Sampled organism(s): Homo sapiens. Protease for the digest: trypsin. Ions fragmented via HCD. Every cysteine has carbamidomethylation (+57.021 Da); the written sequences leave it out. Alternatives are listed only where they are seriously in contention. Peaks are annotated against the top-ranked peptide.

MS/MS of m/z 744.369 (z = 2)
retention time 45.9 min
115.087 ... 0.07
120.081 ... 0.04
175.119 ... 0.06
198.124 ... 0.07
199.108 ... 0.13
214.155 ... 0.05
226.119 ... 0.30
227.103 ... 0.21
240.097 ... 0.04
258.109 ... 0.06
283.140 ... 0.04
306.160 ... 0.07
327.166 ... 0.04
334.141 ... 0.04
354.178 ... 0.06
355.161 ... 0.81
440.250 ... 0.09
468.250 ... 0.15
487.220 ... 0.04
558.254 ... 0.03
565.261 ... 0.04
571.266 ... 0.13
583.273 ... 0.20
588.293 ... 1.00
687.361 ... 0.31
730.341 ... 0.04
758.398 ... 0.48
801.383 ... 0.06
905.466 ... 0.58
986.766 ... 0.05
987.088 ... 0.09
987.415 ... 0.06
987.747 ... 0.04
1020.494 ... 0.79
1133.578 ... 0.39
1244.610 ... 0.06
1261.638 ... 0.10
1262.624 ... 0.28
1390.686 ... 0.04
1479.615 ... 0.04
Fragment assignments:
ion	m/z
y1	175.119
y2	306.160
y5	588.293
y6	687.361
y7	758.398
y8	905.466
y9	1020.494
y10	1133.578
y11	1262.624
y12	1390.686
b2	226.119
b3	355.161
b4	468.250
b5	583.273
b6	730.341
b7	801.383
y5-NH3	571.266
y11-H2O	1244.610
b5-H2O	565.261
a2	198.124
a3	327.166
a4	440.250
internal-QQ[Deamidated]	258.109
internal-PAN	283.140
internal-DFA	334.141
imm. F	120.081
Possible sequences:
1. PQQ[Deamidated]IDFAVPANMR - 50%
2. PQ[Deamidated]QIDFAVPANMR - 50%
These differ only in where the modification sits.
From protein: Persulfide dioxygenase ETHE1, mitochondrial (ETHE1, O95571); Protein positions: 234-246; Species: Homo sapiens